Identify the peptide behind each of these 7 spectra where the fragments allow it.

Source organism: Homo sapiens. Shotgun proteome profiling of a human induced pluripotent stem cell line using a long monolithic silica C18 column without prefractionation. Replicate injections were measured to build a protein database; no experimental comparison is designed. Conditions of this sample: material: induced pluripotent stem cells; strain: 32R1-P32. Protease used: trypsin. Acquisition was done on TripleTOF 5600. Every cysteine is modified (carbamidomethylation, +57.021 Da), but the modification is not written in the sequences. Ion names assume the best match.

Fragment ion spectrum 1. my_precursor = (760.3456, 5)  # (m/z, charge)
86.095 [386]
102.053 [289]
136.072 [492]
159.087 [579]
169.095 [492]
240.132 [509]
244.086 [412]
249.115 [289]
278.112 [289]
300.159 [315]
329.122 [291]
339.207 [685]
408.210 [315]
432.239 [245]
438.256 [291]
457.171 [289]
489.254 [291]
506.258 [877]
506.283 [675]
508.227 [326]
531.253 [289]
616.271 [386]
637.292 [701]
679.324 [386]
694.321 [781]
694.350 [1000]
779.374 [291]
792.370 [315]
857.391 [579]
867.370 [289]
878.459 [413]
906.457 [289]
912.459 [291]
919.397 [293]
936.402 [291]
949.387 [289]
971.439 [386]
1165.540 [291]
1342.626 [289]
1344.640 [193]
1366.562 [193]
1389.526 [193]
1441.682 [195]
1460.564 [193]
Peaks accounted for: 86.095 L/I immonium, 489.254 y4-NH3, 616.271 b6, 694.321 y6, 857.391 y7, 971.439 y8, 1342.626 y11, 1441.682 y12
Sequence: GSDWLGDQDAIHYMTEQAPAAVVELENYGMPFSR, 60%

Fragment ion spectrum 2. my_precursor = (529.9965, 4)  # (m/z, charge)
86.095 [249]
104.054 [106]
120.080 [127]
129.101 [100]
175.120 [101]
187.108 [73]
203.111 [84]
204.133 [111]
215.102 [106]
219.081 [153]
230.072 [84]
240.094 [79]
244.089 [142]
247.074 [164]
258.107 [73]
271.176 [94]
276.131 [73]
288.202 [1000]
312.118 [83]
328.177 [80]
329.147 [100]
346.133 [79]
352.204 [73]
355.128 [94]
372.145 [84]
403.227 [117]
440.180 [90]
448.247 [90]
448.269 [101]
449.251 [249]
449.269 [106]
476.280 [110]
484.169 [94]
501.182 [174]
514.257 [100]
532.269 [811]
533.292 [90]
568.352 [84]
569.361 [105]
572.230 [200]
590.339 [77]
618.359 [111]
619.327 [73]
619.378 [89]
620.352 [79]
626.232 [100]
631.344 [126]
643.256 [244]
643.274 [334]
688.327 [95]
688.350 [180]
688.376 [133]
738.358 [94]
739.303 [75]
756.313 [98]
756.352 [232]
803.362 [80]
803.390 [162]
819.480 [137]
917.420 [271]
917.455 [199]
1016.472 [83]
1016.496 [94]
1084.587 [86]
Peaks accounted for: 86.095 L/I immonium, 104.054 M immonium, 175.120 y1, 187.108 int. VD-CO, 215.102 int. VD, 219.081 int. DM-CO, 244.089 b2, 247.074 int. DM, 258.107 int. QE, 271.176 y2-NH3, 288.202 y2, 329.147 int. QEA, 355.128 b3-NH3, 372.145 b3, 403.227 y3, 484.169 b4-NH3, 514.257 y4-H2O, 532.269 y4, 572.230 b5, 626.232 b6-NH3, 631.344 y5, 643.274 b6, 688.350 y6, 756.352 b7, 803.390 y7, 917.420 y8, 1016.496 y9
Sequence: DQQEAALVDMVNDGVEDLR, 99%

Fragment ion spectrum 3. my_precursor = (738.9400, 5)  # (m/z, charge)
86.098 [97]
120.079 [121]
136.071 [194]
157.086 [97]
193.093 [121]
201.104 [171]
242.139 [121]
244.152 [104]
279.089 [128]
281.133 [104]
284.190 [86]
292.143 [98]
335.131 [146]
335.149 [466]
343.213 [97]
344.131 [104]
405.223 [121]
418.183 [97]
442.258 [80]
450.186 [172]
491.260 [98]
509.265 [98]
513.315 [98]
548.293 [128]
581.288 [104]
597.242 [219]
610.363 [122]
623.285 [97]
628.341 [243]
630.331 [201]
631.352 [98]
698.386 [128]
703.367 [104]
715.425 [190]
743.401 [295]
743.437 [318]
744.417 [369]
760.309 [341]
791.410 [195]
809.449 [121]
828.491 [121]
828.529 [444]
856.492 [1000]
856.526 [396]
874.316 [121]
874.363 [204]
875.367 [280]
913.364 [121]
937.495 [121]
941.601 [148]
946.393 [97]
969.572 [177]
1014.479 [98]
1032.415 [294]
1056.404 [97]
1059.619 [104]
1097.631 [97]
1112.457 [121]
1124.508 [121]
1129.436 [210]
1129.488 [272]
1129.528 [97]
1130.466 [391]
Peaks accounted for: 86.098 L/I immonium, 120.079 F immonium, 335.149 y2, 405.223 int. GPHI, 597.242 y4, 630.331 b6, 760.309 y5, 856.492 b8, 874.363 y6, 969.572 b9, 1032.415 y8, 1097.631 b11, 1112.457 y9-NH3, 1129.488 y9
Sequence: RPYGVGLLIAGYDDMGPHIFQTCPSANYFDCR, 90%

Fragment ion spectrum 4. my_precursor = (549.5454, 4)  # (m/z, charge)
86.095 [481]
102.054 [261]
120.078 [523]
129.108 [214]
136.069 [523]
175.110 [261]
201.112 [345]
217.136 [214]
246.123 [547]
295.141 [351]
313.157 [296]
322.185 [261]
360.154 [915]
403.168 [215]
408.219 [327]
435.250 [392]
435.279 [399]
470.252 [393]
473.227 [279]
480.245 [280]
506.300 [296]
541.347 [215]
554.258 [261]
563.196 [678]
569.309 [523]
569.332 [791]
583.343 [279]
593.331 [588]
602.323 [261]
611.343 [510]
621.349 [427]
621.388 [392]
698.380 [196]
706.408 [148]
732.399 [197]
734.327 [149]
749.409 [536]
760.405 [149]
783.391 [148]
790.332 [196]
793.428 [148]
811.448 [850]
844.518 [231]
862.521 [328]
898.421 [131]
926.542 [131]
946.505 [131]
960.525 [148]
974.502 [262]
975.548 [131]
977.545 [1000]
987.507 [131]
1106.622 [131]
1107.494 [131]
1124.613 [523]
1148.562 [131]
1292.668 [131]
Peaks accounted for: 86.095 L/I immonium, 102.054 E immonium, 120.078 F immonium, 322.185 y2, 360.154 int. PFD, 435.279 y3, 569.332 b6, 583.343 int. PTTGII, 602.323 y10-H2O(2+), 611.343 y10(2+), 732.399 y6-NH3, 811.448 b8, 844.518 y7-H2O, 862.521 y7, 960.525 y8-NH3, 974.502 b9, 977.545 y8, 1124.613 y9
Sequence: VPTTGIIEYPFDLQSVIFR, 90%

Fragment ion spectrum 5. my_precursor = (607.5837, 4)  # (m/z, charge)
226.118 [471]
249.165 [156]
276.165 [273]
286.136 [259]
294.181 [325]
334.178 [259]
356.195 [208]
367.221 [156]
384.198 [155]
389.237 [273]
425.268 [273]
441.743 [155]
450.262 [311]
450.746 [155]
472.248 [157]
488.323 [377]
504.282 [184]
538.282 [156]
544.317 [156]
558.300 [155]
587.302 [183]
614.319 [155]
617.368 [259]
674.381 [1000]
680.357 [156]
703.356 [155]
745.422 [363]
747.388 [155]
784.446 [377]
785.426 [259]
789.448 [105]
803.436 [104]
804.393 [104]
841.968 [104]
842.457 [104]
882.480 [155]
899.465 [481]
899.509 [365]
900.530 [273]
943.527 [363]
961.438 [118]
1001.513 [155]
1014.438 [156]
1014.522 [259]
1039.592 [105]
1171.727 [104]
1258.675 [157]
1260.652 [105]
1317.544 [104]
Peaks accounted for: 226.118 int. PQ, 249.165 a2, 276.165 y2, 334.178 b3, 356.195 int. GIQG, 441.743 y8-NH3(2+), 488.323 y4, 558.300 b5-NH3, 614.319 b6-H2O, 617.368 y5, 674.381 y6, 745.422 b7, 784.446 y7-H2O, 785.426 y7-NH3, 841.968 y15(2+), 882.480 y8-NH3, 899.509 y8, 943.527 b9, 1014.522 y9, 1039.592 b10-NH3
Sequence: LYGIQGIPTLIMLDPQGEVITR, 90%

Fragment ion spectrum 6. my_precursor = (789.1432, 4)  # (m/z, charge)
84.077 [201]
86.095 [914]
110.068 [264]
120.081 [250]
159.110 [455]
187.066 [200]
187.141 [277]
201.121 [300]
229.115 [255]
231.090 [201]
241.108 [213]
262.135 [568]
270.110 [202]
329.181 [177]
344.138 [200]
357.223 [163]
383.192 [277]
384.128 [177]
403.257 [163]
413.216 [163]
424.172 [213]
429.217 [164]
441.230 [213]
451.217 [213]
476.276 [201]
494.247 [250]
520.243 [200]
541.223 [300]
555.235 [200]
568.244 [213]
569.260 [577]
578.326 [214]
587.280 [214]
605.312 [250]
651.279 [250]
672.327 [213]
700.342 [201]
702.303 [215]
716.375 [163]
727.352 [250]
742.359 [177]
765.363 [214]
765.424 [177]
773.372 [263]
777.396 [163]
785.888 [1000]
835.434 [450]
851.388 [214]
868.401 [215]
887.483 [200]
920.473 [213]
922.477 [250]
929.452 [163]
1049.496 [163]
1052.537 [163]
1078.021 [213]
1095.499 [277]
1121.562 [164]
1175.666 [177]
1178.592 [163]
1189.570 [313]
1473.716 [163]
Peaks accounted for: 86.095 L/I immonium, 159.110 a2, 262.135 y2, 270.110 int. DPG, 383.192 int. GLDP, 476.276 y4, 541.223 b6-H2O, 605.312 y5, 672.327 b7, 700.342 y12-NH3(2+), 773.372 b8, 785.888 y14(2+), 920.473 y8, 1049.496 y19(2+), 1078.021 y20(2+), 1473.716 y13
Sequence: SVEDAGITIIGELGLDPGLDHMLAMETIDK, 90%

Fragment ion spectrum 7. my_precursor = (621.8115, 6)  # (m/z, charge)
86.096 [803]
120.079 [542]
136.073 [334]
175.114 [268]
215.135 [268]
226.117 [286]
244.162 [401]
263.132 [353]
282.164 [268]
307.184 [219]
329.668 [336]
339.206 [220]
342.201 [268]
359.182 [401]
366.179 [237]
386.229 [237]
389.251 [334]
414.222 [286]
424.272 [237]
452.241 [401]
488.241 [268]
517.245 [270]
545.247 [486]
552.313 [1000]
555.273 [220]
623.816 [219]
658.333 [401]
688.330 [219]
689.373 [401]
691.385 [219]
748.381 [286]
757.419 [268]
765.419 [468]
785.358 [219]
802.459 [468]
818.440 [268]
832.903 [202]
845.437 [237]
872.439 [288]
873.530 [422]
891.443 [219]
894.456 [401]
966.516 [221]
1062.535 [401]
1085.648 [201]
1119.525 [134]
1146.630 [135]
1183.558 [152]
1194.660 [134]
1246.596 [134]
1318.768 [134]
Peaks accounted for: 86.096 L/I immonium, 120.079 F immonium, 136.073 Y immonium, 389.251 y3, 552.313 y4, 623.816 y10(2+), 658.333 b5, 688.330 y11(2+), 689.373 y5, 802.459 y6, 832.903 b14-NH3(2+), 894.456 y15(2+), 1246.596 y10
Sequence: IPNFWVTTFVNHPQVSALLGEEDEEALHYLTR, 90%